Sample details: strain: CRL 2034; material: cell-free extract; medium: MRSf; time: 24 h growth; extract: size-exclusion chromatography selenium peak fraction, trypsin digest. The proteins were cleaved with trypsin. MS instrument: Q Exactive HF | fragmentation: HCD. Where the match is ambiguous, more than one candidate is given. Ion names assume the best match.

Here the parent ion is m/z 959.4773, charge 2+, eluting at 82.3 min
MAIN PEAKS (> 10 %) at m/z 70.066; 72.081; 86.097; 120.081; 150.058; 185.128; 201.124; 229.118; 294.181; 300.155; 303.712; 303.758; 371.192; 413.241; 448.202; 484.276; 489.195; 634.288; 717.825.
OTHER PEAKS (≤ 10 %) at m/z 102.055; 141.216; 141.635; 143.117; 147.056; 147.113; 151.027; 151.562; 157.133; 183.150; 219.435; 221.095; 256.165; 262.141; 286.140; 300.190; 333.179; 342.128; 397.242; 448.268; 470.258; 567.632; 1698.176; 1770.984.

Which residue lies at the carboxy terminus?
Lysine (K).

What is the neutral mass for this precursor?
1916.940 Da, obtained as 2 × (m/z − 1.00728).

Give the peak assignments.
147.113 [y1 +K], 262.141 [y2 +D], 333.179 [y3 +A], 448.202 [y4 +D], 634.288 [y5 +W], 229.118 [b2 +DI], 300.155 [b3 +A], 413.241 [b4 +I], 484.276 [b5 +A], 201.124 [a2], 157.133 [IA-28 internal], 185.128 [IA internal], 256.165 [AIA internal], 286.140 [AVD internal], 72.081 [Imm-V], 86.097 [Imm-L/I], 102.055 [Imm-E]

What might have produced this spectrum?
1. DIAIAVDVASSELWDADK, probability 99%

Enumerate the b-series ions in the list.
b2, b3, b4 and b5.

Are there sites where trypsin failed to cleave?
Missed cleavages: none.

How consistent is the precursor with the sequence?
Against the calculated m/z of 959.4756, the error is +1.7 ppm.

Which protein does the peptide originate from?
Enolase (eno, A0A3F3HFR4), residues 237 to 254.